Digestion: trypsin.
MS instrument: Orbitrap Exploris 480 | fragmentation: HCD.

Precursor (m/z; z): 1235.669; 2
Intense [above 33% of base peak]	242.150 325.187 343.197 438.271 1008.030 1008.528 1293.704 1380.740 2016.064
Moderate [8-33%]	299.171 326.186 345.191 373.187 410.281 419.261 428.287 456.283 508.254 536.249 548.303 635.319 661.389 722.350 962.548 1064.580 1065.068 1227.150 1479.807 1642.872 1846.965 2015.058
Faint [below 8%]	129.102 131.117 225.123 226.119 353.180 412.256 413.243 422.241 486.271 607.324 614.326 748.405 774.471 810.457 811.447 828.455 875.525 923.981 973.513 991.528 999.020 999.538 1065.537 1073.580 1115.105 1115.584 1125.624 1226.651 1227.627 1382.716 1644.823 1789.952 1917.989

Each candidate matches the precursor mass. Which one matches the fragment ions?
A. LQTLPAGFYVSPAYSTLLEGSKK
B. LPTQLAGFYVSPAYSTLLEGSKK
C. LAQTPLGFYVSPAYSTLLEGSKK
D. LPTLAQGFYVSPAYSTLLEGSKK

A, which is LQTLPAGFYVSPAYSTLLEGSKK. For the b and y ions, the match counts are 24 for A, 17 for B, 16 for C and 16 for D.

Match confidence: near certain, 99%
Ion assignments: y1-H2O at 129.102; b2-NH3 at 225.123; internal-PAG at 226.119; b2 at 242.150; b3-H2O at 325.187; b3 at 343.197; internal-PAGF at 373.187; internal-LLEG at 413.243; y4 at 419.261; a4 at 428.287; b4-H2O at 438.271; b4 at 456.283; internal-PAGFY at 536.249; y5 at 548.303; internal-PAGFYV at 635.319; y6 at 661.389; y7 at 774.471; b8-H2O at 810.457; b8-NH3 at 811.447; b8 at 828.455; y8 at 875.525; y17(2+) at 923.981; y9 at 962.548; b9-H2O at 973.513; b9 at 991.528; y19-H2O(2+) at 999.020; y19(2+) at 1008.030; y19(2+) 13C at 1008.528; y20(2+) at 1064.580; b10-NH3 at 1073.580; y21(2+) at 1115.105; y10 at 1125.624; p-H2O(2+) at 1226.651; p-NH3(2+) at 1227.150; y12 at 1293.704; y13 at 1380.740; y14 at 1479.807; y15 at 1642.872; y16 at 1789.952; y17 at 1846.965; y18 at 1917.989; y19 at 2015.058; y19 13C at 2016.064